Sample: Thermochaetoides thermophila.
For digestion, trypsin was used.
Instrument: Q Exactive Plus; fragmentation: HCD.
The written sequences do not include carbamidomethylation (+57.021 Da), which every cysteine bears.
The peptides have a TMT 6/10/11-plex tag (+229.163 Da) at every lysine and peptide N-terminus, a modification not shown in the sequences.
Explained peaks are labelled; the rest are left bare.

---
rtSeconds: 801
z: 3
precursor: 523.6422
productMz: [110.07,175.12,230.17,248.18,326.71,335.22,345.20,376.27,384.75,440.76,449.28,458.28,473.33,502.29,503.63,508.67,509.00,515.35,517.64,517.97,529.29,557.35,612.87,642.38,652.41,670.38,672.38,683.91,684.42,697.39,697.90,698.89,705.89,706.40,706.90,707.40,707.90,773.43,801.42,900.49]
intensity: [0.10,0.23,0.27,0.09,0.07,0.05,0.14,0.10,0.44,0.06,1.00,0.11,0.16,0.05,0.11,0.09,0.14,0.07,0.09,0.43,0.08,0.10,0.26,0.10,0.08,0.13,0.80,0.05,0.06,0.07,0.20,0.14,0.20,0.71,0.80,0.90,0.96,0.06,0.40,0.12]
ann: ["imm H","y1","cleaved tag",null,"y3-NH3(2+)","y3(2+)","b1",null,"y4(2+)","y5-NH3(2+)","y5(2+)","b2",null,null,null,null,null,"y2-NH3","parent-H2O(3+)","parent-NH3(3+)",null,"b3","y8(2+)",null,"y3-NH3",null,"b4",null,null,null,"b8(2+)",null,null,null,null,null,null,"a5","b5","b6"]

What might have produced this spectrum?
DLVDEVHKR (prob. 0.99)